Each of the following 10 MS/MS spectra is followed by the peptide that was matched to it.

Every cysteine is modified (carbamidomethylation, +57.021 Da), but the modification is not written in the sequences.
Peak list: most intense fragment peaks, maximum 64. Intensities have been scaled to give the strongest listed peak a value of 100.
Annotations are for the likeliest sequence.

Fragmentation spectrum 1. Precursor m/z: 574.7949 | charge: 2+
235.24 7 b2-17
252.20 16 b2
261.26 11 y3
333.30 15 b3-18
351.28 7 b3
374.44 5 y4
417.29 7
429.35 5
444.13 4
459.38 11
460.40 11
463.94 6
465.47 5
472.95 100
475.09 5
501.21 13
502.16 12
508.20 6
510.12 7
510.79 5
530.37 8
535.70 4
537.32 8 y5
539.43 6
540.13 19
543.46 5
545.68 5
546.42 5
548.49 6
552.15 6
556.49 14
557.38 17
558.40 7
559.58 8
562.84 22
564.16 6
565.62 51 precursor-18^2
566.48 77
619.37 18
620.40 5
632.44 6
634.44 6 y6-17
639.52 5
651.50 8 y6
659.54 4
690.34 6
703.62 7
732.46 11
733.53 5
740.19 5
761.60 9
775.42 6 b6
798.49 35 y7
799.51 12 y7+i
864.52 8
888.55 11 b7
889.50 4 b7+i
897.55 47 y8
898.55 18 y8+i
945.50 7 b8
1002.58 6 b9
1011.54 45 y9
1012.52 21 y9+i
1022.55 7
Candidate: HNVFNYIGGK (99%)

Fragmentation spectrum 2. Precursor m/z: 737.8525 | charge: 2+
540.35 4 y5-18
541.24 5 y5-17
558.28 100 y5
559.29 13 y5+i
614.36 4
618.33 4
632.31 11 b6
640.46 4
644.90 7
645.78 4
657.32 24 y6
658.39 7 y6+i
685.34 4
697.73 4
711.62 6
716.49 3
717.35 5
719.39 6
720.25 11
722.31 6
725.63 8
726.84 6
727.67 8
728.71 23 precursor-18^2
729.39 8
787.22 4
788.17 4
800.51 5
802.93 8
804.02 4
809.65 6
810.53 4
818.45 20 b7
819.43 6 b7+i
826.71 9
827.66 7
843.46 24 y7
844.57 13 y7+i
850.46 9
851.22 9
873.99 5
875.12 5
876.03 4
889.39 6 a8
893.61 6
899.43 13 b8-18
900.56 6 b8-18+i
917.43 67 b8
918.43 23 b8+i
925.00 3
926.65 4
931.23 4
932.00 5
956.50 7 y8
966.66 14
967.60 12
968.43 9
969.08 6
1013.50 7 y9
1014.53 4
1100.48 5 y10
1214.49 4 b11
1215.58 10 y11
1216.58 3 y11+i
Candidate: CVDSGLWVPEANK (99%)

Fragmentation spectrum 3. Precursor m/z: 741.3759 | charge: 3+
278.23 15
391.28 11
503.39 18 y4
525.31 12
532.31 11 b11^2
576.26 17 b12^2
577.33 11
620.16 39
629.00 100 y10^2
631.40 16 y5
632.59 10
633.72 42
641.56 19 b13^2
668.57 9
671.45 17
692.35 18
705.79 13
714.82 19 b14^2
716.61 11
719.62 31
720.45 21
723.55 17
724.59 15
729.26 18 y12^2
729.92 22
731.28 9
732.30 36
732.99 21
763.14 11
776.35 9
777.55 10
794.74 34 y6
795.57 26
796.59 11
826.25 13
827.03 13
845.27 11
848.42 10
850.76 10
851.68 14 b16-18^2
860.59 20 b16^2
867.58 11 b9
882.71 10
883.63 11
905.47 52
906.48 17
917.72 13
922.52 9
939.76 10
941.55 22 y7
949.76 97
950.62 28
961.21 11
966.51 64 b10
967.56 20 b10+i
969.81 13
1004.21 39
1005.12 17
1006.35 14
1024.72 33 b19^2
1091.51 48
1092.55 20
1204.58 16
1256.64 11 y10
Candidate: GPGSEKPLTVPSMFYQTVQR (90%)

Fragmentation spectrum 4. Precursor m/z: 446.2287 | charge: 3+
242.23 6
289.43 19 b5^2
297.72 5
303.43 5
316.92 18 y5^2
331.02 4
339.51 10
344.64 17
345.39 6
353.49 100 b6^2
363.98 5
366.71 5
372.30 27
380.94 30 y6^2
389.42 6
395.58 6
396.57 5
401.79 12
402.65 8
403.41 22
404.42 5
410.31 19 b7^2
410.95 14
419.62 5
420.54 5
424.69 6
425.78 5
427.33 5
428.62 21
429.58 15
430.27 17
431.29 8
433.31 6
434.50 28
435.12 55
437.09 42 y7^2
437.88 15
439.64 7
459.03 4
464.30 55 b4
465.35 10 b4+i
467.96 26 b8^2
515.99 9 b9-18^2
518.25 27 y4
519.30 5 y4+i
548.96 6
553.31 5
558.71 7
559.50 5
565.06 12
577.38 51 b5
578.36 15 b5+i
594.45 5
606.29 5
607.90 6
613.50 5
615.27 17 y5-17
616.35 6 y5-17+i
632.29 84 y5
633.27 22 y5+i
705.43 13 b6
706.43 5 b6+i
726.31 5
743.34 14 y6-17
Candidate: NHIVIQNDNNR (99%)

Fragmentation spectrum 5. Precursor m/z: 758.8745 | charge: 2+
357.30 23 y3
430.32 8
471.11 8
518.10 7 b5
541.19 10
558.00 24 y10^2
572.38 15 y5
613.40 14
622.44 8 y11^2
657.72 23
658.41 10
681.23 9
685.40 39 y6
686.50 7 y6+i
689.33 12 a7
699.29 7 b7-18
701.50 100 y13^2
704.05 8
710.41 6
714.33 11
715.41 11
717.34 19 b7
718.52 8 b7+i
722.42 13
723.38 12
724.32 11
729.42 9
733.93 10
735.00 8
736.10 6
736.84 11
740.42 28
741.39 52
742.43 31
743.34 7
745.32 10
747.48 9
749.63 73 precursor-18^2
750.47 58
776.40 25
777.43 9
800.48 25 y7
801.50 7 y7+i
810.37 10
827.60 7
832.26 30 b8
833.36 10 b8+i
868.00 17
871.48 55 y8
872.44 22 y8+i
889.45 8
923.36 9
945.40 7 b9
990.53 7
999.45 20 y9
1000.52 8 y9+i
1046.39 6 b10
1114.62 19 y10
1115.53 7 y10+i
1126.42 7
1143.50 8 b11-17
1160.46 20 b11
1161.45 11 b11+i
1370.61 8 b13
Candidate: DSAEDKADLTNPIK (99%)

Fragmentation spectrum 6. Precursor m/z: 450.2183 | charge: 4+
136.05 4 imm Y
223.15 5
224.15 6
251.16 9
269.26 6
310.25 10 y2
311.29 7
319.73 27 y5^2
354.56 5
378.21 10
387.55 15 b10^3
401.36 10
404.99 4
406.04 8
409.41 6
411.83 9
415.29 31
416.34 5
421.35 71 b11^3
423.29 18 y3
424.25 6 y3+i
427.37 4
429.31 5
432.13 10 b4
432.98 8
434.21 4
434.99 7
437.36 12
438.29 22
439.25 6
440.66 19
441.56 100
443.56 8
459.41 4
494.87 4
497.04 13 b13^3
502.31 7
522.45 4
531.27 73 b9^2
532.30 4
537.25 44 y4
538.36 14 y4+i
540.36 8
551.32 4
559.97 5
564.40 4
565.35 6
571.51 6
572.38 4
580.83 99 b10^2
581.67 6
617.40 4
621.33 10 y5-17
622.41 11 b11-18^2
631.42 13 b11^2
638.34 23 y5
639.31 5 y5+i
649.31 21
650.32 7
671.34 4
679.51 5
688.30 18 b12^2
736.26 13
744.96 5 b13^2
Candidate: RMGSNDREDVTNLYK (99%)

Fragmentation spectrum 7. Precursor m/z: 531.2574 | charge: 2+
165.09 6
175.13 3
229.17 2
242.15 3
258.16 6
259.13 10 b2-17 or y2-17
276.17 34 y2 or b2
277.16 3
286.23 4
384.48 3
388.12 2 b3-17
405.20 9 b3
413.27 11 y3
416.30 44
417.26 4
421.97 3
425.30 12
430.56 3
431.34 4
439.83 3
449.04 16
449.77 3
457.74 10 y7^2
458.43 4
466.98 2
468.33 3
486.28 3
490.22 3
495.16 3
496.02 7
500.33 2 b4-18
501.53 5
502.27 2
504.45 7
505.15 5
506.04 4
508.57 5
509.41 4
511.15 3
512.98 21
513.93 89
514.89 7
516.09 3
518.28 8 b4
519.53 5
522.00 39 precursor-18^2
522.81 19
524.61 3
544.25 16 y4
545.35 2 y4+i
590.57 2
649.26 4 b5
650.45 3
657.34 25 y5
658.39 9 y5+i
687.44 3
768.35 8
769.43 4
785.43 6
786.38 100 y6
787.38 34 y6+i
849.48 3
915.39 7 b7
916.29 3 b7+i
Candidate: FQELMHEK (99%)

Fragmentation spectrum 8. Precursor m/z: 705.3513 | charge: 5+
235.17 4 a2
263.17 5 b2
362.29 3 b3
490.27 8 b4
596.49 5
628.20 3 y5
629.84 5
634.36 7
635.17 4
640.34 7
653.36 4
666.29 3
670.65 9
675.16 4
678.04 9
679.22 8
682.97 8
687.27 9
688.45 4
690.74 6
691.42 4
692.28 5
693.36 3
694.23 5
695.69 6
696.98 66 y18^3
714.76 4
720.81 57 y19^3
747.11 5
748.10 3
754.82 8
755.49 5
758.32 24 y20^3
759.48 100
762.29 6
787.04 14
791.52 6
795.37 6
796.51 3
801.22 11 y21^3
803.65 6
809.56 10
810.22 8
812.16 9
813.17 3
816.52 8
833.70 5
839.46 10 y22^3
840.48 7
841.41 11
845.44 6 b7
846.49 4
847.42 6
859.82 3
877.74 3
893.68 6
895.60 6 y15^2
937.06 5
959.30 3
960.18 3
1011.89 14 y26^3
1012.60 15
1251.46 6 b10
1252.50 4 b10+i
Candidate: YVVQPEEYDQLAGIQALIHLEHYNANTHTR (99%)

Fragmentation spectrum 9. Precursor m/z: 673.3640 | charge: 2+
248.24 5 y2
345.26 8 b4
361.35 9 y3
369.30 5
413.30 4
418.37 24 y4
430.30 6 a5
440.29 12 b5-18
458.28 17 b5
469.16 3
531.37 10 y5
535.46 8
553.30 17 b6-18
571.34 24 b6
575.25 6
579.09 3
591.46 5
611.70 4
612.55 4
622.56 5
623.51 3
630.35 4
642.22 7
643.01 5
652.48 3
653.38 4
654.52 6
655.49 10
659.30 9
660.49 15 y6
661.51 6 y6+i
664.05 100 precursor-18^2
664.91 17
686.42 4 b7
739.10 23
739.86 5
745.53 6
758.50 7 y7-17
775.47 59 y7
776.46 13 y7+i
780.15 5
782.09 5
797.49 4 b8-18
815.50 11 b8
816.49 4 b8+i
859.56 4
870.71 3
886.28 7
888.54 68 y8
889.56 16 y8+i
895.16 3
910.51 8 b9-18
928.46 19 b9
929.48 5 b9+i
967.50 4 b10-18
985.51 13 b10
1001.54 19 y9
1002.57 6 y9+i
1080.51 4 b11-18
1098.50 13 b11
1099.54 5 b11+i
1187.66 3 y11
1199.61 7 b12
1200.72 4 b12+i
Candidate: GTDALLDELGLTK (99%)

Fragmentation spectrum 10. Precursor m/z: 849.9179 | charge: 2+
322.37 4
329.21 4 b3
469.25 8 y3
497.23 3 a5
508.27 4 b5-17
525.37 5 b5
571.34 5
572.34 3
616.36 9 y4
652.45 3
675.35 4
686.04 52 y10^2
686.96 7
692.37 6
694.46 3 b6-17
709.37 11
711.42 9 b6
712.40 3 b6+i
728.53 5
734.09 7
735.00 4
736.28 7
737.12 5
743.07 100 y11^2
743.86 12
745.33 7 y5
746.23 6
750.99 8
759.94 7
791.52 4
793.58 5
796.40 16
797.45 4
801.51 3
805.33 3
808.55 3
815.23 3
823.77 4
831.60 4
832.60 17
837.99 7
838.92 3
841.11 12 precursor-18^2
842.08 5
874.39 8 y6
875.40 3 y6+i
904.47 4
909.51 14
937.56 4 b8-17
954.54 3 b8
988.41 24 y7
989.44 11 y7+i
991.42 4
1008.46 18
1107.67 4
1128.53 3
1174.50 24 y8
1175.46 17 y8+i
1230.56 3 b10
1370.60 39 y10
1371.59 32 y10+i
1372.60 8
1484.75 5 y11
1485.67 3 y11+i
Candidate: TLNPVWNEEFFFR (99%)

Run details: The origin of the sample is Magallana gigas. The proteins were cleaved with trypsin. Fragment tolerance: 0.5 m/z.